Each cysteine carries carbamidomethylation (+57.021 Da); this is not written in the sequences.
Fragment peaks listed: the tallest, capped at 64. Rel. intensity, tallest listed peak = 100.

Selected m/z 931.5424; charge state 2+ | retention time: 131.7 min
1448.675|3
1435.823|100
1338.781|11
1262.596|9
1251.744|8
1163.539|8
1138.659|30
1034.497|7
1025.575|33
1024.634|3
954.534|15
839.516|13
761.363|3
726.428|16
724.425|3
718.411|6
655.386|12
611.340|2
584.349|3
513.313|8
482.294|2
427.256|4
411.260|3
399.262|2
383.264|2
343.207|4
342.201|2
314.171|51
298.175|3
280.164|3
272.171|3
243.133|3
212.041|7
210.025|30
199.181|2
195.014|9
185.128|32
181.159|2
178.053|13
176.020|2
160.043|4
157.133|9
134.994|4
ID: LAELPSLLADLAAAGLAPR - firm, 99%
Chemical formula: C84H144N22O25; Calculated mass: 1861.0673 Da; Precursor error: +1.6 ppm; Share of listed intensity explained: 77%; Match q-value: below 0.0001; Species: Pseudomonas aeruginosa; Observed mass: 1861.070 Da; Order not shown by the fragments: L1-A2, G15-L16, P18-R19
What each peak is: a2 = 157.133; b2 = 185.128; int. EL = 243.133; y2 = 272.171; int. LPS-18 = 280.164; int. LPS = 298.175; b3 = 314.171; y3 = 343.207; a4 = 399.262; int. LPSL = 411.260; b4 = 427.256; int. PSLLA = 482.294; y5 = 513.313; y6 = 584.349; b6 = 611.340; y7 = 655.386; y15(2+) = 718.411; b7 = 724.425; y8 = 726.428; y9 = 839.516; y10 = 954.534; y11 = 1025.575; y12 = 1138.659; y13 = 1251.744; y14 = 1338.781; y15 = 1435.823

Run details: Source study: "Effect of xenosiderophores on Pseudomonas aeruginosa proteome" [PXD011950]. Organism(s): Pseudomonas aeruginosa PAO1. Cells lysed by sonication; protein precipitated with ammonium acetate in methanol, reduced, alkylated and digested with trypsin; nanoLC-MS/MS on an EASY-nLC 1000 with a Q Exactive Plus, label-free shotgun proteomics. Sample details: strain: PAO1; material: cell lysate; medium: iron-starvation medium. Peptides were produced with trypsin as the protease.